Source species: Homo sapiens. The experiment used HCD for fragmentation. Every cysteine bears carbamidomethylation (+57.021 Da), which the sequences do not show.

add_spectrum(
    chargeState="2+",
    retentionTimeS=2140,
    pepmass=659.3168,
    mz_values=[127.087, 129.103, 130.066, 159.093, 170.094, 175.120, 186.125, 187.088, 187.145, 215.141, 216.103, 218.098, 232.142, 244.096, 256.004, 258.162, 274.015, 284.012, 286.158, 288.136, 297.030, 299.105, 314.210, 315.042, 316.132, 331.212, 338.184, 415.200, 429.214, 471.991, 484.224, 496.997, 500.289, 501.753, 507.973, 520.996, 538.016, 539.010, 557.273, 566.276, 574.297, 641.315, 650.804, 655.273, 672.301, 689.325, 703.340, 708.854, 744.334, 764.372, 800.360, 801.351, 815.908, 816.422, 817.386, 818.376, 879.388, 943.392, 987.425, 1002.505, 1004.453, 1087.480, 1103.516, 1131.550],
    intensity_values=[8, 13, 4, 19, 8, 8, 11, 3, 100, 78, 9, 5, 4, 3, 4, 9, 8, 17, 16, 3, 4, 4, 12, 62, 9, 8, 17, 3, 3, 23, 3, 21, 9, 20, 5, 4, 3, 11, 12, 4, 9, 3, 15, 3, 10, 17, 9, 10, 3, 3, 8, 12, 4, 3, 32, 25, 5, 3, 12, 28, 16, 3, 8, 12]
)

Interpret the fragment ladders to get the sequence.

Precursor: m/z 659.3168; charge: 2+; neutral mass: 1316.619 Da.

Stepping through the y ions from the C-terminus, beginning from water plus a proton (19.018):
y1 175.120: +156.102 = R
y2 232.142: +57.022 = G
y3 331.212: +99.070 = V
y5 574.297: +243.085 = perhaps D + Q, or E + N, or G + W (order unknown)
y6 703.340: +129.043 = E
y7 817.386: +114.046 = N
y9 1002.505: +185.119 = perhaps G + K (order unknown)
y10 1131.550: +129.045 = E
Subtract the last y ion from the whole peptide (MH+): 186.08 = W

Starting from a proton (1.007), the b series reads from the N-terminus:
b2 316.132: +315.125 = perhaps E + W (order unknown)
b? 744.334: +428.202 = a stretch of undetermined residues
b? 987.425: +243.091 = perhaps D + Q, or E + N, or G + W (order unknown)
Remaining mass between the last b ion and MH+ - H2O: 312.19 = maybe R + R

Together the steps give WE[gap 185.119]NE[gap 243.091]VGR, with each open stretch written as its mass.

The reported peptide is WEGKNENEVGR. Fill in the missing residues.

Gap 185.119 -> GK (185.116)
Gap 243.091 -> NE (243.086)
Whole peptide: calculated 1316.611 Da, measured 1316.619.

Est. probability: 99%
Annotation: 817.386 -> y7; 1002.505 -> y9; 501.753 -> y9++; 159.093 -> Imm-W; 650.804 -> parent-NH3++; 987.425 -> b8; 557.273 -> y5-NH3; 1131.550 -> y10; 574.297 -> y5; 703.340 -> y6; 316.132 -> b2; 175.120 -> y1; 800.360 -> y7-NH3; 331.212 -> y3; 232.142 -> y2; 566.276 -> y10++; 744.334 -> b6; 429.214 -> internal-EGKN; 288.136 -> a2; 484.224 -> b4-NH3